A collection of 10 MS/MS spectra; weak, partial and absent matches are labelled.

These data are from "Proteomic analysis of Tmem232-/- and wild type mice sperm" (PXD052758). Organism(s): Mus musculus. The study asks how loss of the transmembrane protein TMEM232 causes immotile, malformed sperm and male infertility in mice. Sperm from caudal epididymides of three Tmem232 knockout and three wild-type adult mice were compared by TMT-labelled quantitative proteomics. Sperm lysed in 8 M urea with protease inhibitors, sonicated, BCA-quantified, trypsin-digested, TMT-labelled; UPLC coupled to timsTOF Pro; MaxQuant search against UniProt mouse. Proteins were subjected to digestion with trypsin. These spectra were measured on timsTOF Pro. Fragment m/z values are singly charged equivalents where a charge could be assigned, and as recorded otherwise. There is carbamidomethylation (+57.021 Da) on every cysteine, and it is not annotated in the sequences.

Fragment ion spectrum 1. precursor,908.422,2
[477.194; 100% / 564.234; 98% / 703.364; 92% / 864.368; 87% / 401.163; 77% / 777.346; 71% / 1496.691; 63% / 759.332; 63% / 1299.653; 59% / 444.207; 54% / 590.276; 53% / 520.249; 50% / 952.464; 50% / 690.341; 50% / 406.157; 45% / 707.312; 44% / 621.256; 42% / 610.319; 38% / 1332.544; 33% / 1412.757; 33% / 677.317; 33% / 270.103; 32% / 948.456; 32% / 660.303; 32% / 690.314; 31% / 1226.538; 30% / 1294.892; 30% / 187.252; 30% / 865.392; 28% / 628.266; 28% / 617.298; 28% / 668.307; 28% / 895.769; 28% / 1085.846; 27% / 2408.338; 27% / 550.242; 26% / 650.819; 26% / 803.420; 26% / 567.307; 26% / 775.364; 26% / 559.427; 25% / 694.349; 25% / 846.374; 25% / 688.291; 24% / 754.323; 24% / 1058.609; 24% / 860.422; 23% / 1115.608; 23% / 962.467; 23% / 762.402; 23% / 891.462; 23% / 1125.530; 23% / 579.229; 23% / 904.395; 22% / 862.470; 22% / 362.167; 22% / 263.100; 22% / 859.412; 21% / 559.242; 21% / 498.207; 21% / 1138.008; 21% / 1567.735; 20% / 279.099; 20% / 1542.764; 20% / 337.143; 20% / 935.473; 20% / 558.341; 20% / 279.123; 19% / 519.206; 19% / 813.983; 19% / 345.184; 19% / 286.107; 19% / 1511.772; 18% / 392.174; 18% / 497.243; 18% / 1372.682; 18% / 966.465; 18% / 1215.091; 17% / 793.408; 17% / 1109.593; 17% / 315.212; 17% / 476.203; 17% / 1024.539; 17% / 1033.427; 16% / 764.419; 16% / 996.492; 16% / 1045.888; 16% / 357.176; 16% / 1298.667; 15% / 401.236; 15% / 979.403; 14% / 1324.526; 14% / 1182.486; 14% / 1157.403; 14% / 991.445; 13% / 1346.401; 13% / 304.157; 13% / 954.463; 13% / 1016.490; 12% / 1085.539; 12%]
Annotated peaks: b4 (357.176), b5 (444.207), b6 (559.242), b7-H2O (688.291), b8-H2O (759.332), b8 (777.346), b9-H2O (846.374), b9 (864.368), y9 (952.464)
Best candidate: ASPTSDFASPTYDLISSG
Est. probability: 85%
Modifications: none
Molecular formula: C79H118N18O31
Source protein: CUB and zona pellucida-like domain-containing protein 1 (Cuzd1, P70412)

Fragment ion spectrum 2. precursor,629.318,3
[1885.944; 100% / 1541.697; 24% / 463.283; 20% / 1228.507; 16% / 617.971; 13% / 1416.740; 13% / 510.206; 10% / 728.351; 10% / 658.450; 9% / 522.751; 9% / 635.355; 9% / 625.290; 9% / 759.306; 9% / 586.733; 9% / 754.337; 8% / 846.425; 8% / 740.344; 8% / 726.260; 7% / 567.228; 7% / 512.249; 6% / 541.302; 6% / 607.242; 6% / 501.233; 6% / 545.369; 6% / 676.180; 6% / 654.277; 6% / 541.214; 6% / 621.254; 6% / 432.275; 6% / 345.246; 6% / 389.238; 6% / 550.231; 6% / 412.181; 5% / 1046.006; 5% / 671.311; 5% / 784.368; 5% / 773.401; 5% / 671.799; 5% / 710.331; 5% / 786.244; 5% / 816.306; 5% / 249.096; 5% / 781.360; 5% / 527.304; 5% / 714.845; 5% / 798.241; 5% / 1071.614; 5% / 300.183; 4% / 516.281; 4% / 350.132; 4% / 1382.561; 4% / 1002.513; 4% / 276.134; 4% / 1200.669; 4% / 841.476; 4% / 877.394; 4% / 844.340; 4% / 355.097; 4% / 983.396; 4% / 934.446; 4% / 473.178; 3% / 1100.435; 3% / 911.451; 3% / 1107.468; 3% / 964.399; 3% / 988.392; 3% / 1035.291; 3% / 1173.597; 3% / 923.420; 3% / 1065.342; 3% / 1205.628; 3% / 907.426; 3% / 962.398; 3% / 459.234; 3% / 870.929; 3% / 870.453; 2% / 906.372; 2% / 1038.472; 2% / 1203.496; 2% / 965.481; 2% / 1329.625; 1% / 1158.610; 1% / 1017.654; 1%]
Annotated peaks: y3 (345.246), y4 (432.275), y9-H2O++ (527.304), y5 (545.369), b9++ (550.231), b5-H2O (567.228), y6 (658.450), y14++ (846.425), b8 (962.398), y9 (1071.614), y10 (1200.669), b10 (1228.507), y12 (1416.740), b13 (1541.697), precursor (1885.944)
Best candidate: GHFQN[Deamidated]TEFHELISVVK
Est. probability: 90%
Competing matches: GHFQ[Deamidated]NTEFHELISVVK 5%
Modifications: deamidation on N5
Molecular formula: C86H128N22O26
Source protein: Serine hydrolase RBBP9 (Rbbp9, O88851)

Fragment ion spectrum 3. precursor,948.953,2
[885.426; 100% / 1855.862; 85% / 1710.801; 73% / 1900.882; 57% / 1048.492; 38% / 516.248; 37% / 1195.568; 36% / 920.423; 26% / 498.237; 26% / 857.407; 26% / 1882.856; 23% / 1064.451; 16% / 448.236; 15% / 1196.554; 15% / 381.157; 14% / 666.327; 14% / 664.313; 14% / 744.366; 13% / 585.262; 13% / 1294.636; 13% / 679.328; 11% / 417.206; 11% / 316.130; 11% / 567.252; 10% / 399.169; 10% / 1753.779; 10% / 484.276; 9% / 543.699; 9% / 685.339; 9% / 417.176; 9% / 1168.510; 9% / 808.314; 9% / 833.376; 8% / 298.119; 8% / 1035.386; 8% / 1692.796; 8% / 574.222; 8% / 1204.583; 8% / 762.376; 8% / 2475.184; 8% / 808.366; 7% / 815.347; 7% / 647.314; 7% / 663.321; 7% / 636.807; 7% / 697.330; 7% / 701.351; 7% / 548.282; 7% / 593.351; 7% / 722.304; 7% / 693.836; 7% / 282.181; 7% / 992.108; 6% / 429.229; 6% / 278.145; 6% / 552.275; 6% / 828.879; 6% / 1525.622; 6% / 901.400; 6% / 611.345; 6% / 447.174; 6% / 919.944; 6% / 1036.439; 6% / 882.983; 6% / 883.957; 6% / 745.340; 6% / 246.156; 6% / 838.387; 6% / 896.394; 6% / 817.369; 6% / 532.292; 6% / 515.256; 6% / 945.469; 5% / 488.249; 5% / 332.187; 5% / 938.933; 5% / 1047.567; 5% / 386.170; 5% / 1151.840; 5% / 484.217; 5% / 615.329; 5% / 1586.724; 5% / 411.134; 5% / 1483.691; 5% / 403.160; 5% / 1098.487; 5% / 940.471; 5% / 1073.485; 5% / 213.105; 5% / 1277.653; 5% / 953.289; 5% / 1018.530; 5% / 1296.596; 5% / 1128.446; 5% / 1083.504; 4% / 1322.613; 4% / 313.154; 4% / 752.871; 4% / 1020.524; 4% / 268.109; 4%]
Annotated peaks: PMS-H2O internal (298.119), PMS internal (316.130), PMST internal (417.176), y4 (448.236), b5-H2O (484.217), y10-NH3++ (516.248), b6-H2O (585.262), y7 (701.351), y9 (885.426), y10 (1048.492), y11 (1195.568), b11 (1196.554), y12 (1294.636), y16-H2O (1692.796), y16 (1710.801)
Best candidate: SVPMSTVFYPSD[Dehydrated]GVATEK
Est. probability: 30%
Competing matches: SVPMSTVFYPS[Dehydrated]DGVATEK 5%

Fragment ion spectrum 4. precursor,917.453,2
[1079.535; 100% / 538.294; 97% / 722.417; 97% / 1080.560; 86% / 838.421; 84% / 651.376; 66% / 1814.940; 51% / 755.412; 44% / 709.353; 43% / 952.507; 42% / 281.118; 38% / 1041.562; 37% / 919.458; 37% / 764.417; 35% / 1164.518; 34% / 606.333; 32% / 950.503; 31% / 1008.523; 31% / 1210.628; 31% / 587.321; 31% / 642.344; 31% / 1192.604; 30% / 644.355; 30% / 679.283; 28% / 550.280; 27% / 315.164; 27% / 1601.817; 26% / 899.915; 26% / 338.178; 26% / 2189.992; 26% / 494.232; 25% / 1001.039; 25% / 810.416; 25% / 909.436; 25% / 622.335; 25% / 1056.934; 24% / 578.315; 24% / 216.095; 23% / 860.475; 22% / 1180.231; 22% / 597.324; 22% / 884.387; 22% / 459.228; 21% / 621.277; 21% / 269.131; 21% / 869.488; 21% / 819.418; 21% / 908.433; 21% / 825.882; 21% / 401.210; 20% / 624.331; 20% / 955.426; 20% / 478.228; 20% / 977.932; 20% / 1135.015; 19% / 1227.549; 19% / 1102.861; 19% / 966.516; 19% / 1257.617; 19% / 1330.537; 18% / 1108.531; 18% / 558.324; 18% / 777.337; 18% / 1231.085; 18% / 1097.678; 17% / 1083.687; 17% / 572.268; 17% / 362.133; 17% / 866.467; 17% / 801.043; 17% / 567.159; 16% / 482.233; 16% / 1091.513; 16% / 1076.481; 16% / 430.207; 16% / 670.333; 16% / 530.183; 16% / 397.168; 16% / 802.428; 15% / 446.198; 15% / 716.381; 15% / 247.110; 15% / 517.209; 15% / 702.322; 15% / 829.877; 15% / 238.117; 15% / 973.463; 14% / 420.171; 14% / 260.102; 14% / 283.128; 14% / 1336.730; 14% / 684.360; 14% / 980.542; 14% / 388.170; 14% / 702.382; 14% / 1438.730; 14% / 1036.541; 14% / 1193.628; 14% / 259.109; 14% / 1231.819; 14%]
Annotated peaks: y3 (397.168), y4-H2O (478.228), b6 (606.333), b8 (838.421), precursor-H2O++ (908.433), b10 (1008.523), b12-H2O (1192.604)
Best candidate: GGHLQLTMLGAMQVSQY
Est. probability: 45%

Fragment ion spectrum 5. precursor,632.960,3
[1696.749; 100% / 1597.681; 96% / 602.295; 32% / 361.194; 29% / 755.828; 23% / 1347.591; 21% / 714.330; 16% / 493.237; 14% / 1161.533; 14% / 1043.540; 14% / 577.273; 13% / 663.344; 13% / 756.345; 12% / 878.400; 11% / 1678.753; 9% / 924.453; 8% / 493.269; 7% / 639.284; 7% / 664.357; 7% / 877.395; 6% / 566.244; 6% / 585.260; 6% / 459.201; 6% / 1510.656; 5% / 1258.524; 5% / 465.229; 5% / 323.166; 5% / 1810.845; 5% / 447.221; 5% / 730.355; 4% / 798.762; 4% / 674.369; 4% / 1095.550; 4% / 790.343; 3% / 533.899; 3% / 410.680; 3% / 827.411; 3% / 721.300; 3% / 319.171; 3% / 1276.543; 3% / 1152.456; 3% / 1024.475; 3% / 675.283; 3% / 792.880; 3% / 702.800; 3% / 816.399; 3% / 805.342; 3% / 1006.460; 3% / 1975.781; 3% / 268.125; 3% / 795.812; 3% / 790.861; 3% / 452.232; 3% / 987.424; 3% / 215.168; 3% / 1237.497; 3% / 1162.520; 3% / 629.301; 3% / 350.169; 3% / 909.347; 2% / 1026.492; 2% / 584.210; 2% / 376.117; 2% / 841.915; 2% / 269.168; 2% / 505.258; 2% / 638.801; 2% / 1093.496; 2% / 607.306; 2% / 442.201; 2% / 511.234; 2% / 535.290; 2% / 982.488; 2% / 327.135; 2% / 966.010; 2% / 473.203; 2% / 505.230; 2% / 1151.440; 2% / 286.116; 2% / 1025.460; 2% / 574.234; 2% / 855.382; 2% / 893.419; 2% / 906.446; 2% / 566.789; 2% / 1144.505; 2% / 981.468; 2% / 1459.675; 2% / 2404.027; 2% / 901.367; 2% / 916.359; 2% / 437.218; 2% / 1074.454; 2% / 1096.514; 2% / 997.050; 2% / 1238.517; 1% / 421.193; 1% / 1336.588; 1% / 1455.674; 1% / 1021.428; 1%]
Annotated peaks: VSY internal (350.169), y2 (361.194), y3-NH3 (459.201), y4 (577.273), HFYH internal (585.260), y5 (714.330), y11++ (755.828), y12-H2O++ (790.343), y6 (877.395), y7-H2O (1006.460), y7 (1024.475), y8-NH3 (1144.505), y8 (1161.533), y9-H2O (1258.524), y9 (1276.543), y10 (1347.591), y11 (1510.656), y12 (1597.681), y13-H2O (1678.753), y13 (1696.749)
Best candidate: SIVSYADHFYHTDWR
Est. probability: 99%
Modifications: none
Molecular formula: C88H117N23O25

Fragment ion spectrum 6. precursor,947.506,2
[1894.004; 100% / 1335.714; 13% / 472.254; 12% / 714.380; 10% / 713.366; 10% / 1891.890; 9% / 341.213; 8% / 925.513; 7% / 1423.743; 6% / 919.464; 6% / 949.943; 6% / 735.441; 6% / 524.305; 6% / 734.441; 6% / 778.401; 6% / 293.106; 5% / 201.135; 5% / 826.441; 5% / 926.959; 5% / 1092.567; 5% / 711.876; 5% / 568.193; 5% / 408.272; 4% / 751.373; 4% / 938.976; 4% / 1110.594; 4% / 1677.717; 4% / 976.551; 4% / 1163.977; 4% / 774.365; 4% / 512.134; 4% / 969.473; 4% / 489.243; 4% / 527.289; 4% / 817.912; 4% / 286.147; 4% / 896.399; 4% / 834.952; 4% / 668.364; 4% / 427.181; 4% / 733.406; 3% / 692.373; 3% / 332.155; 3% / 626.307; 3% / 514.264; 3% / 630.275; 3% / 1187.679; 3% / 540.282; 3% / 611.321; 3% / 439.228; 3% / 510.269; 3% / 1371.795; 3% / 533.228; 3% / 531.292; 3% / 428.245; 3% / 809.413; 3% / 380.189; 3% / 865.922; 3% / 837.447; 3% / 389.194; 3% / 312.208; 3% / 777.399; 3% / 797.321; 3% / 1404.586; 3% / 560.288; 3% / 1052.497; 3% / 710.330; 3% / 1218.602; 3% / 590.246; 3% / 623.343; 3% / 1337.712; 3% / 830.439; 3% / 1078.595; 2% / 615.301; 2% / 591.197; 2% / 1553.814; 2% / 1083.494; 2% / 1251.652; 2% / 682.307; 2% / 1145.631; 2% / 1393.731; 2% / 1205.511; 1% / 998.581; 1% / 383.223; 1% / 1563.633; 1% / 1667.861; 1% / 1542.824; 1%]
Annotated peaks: b3 (341.213), QVLS internal (428.245), b4 (472.254), y10++ (527.289), y12-NH3++ (611.321), PQGQVL internal (623.343), y13++ (668.364), y14++ (711.876), y7 (713.366), y15++ (777.399), y8-NH3 (809.413), y8 (826.441), y9 (925.513), precursor-NH3++ (938.976), b9 (969.473), y11-H2O (1092.567), y11 (1110.594), b12-NH3 (1251.652), y13 (1335.714), y15 (1553.814)
Best candidate: NLLMSPQGQVLSAHVSGR
Est. probability: 90%
Modifications: none
Molecular formula: C80H136N26O25S
Source protein: AP-2 complex subunit mu (Ap2m1, P84091)

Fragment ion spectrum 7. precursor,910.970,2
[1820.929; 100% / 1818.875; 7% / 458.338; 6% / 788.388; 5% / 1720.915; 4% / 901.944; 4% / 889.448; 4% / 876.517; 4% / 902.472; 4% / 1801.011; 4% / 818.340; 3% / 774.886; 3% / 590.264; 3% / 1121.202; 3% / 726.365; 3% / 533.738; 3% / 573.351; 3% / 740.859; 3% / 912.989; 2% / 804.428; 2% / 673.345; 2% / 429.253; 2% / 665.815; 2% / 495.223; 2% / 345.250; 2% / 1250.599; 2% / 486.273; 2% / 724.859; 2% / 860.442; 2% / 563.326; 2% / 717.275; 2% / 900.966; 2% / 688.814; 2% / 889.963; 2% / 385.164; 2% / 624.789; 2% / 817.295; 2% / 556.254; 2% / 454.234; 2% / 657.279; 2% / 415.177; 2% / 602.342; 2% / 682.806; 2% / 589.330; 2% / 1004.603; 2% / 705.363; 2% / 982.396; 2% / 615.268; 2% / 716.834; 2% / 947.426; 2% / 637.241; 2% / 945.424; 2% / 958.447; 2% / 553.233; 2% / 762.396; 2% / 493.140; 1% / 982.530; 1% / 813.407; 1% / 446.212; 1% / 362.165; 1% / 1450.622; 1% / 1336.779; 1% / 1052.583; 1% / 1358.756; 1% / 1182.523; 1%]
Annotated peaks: y3 (345.250), b5-H2O (454.234), y4 (458.338), y5 (573.351), b12++ (624.789), y14++ (762.396), b15++ (788.388), y16++ (860.442), y8 (876.517), precursor-NH3++ (902.472), b9 (945.424), y9 (1004.603), precursor (1820.929)
Best candidate: TPVSSDDDKGFVDLVVK
Est. probability: 80%

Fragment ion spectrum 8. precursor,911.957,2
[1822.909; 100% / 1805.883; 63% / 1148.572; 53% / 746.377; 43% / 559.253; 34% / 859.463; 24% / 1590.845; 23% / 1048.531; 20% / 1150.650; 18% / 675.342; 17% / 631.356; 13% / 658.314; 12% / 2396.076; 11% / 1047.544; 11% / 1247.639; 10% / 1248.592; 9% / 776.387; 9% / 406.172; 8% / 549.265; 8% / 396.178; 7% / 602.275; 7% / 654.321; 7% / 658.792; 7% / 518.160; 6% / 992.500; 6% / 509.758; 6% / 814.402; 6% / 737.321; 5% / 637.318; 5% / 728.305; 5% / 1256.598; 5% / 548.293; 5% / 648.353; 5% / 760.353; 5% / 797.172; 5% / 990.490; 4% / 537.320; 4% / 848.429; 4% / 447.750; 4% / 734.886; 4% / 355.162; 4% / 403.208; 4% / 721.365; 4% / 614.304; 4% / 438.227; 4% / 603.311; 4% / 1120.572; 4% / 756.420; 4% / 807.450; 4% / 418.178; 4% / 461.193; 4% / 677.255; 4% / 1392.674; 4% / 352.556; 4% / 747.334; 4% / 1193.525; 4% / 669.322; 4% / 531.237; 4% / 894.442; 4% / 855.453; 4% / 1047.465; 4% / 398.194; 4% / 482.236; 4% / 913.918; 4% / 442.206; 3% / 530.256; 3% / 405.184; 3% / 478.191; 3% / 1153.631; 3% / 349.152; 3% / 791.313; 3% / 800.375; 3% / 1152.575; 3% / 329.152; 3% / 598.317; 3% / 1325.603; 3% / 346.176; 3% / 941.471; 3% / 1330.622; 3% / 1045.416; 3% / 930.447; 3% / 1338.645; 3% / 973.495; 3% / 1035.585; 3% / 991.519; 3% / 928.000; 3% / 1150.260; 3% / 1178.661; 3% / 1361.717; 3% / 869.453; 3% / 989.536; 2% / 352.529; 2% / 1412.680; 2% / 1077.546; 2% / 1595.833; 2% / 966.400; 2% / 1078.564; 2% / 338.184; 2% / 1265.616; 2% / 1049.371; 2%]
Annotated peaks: ANY internal (349.152), b5-NH3 (559.253), y6 (631.356), b6-NH3 (658.314), b6 (675.342), y7 (746.377), b7 (776.387), y8 (859.463), y9-NH3 (973.495), y9 (990.490), y10 (1047.544), b10 (1077.546), y11 (1148.572), y12 (1247.639), y13-H2O (1392.674), precursor (1822.909)
Best candidate: QVANYVTGMIN[Deamidated]GNTAIR
Est. probability: 90%
Modifications: deamidation on N11
Molecular formula: C77H127N23O26S
Source protein: Bcl-2-like protein 15 (Bcl2l15, Q08ED0)

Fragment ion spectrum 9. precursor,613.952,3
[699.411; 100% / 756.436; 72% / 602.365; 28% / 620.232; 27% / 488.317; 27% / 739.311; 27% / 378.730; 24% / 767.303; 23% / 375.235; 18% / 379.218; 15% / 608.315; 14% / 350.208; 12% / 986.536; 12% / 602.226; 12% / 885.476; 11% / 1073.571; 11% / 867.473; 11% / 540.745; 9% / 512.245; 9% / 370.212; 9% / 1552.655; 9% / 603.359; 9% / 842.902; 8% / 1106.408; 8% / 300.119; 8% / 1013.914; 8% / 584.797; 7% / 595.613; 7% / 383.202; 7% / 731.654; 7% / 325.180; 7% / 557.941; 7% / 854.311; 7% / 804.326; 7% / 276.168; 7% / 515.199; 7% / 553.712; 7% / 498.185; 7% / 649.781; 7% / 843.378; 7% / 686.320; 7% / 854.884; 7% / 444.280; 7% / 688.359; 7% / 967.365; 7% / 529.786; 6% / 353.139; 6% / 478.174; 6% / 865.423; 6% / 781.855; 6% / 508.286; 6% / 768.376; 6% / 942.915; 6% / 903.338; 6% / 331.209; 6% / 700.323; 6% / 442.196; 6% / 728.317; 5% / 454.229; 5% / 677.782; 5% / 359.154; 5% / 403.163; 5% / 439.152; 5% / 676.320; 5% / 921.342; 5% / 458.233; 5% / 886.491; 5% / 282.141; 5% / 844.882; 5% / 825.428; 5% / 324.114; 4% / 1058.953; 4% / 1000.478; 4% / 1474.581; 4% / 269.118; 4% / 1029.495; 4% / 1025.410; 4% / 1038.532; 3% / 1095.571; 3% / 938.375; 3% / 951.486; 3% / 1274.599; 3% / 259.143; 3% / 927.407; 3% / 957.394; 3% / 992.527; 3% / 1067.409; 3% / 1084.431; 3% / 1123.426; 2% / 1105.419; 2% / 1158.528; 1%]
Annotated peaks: y2-NH3 (259.143), y2 (276.168), y6++ (350.208), b3 (359.154), y7-NH3++ (370.212), y3 (375.235), b4-H2O (442.196), y4 (488.317), b5-H2O (602.226), y5 (602.365), b5 (620.232), y6 (699.411), a6 (739.311), y7 (756.436), b6 (767.303), y8-H2O (867.473), y8 (885.476), b8-NH3 (938.375), y9 (986.536), b9-NH3 (1067.409), y10 (1073.571), b9 (1084.431), b10-H2O (1123.426)
Best candidate: DKDTCFSTEGPNLVTR
Est. probability: 99%
Modifications: only the fixed ones
Molecular formula: C76H122N22O29S
Source protein: Albumin (Alb, P07724)

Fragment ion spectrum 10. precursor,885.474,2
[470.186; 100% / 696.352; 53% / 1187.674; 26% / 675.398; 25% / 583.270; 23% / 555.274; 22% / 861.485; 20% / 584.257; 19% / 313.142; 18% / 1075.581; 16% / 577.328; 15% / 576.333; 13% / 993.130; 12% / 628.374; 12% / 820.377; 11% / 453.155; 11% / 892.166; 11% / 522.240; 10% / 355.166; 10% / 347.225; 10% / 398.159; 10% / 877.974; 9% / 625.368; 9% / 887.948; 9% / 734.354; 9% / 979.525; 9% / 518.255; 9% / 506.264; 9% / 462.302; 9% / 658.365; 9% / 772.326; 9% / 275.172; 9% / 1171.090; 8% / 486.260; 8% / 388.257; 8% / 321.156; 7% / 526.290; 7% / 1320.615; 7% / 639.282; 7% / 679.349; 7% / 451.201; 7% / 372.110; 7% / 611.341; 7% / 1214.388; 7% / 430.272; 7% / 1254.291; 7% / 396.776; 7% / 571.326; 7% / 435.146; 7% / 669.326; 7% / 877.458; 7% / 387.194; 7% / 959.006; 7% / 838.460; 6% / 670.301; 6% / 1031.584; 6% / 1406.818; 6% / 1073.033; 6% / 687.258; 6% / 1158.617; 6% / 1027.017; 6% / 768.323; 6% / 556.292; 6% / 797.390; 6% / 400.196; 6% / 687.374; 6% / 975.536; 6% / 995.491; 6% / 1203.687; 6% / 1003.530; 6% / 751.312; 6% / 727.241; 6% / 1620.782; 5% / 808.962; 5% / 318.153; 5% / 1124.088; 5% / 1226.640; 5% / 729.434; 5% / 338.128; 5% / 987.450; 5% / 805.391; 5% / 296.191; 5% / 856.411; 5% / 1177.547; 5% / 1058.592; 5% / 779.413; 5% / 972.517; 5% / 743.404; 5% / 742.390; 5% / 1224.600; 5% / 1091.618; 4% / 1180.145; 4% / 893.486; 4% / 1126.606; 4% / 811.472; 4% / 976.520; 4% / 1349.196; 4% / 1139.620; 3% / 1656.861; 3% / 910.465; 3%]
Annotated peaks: VNW internal (400.196), b4-NH3 (453.155), b4 (470.186), a5 (555.274), y5 (576.333), b5 (583.270), y6 (675.398), b6 (696.352), y7 (861.485), y10 (1187.674)
Best candidate: [Delta:H(2)C(2)]-VNDDIIVNWVNTTLK
Est. probability: 90%
Modifications: an acetaldehyde adduct on the N-terminus
Source protein: Plastin-2 (Lcp1, Q61233)